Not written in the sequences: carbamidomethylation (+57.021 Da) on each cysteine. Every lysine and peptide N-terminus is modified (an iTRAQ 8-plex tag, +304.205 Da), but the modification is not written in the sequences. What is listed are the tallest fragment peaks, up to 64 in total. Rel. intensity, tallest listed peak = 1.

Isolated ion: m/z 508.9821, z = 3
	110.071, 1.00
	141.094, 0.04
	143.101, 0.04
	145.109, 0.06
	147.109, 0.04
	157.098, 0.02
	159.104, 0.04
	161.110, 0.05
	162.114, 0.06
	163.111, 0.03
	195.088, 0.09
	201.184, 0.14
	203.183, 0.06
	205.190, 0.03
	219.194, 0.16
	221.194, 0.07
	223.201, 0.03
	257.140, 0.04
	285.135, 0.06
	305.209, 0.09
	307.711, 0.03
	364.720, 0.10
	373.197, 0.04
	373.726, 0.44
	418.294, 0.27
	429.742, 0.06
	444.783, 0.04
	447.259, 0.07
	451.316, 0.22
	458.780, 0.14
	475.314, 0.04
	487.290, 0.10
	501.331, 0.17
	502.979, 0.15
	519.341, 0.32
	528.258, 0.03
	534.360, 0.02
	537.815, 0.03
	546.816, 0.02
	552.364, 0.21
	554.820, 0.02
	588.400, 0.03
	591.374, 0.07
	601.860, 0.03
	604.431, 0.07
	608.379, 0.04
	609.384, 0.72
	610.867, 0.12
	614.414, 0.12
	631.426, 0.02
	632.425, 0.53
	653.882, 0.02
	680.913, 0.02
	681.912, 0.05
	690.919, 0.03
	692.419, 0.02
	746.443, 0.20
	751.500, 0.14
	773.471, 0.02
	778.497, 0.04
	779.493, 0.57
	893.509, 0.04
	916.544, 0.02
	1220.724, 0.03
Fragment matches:
* 110.071 = Imm-H
* 195.088 = HG internal
* 257.140 = FH-CO internal
* 285.135 = FH internal
* 305.209 = tag ion
* 364.720 = y4-H2O++
* 373.726 = y4++
* 418.294 = b1
* 447.259 = y5++
* 451.316 = y1
* 458.780 = b5++
* 487.290 = b6++
* 501.331 = b2-H2O
* 502.979 = parent-H2O+++
* 519.341 = b2
* 537.815 = b7++
* 552.364 = y2
* 591.374 = y3-H2O
* 604.431 = a3
* 609.384 = y3
* 614.414 = b3-H2O
* 632.425 = b3
* 746.443 = y4
* 751.500 = a4
* 779.493 = b4
* 893.509 = y5
* 916.544 = b5
Match: LTLFHGTK
Est. probability: 0.99
Chemical formula: C57[13C]14H117N17[15N]2O17
Theoretical neutral mass: 1523.9285 Da
Bonds covered: 7 of 7
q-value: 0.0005
From protein: Phosphoinositide phospholipase C (PTTT1_LOCUS14439, A0A8J9X538)
Organism: Phaeodactylum tricornutum

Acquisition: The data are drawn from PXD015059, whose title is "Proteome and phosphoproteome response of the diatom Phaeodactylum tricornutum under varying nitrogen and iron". Organism of origin: Phaeodactylum tricornutum. Trypsin digestion, iTRAQ 8-plex labelling, fractionation, IMAC phosphopeptide enrichment for phospho runs, LC-MS/MS on LTQ Orbitrap Velos or Velos Pro. The digestion used trypsin. MS used: LTQ Orbitrap Velos.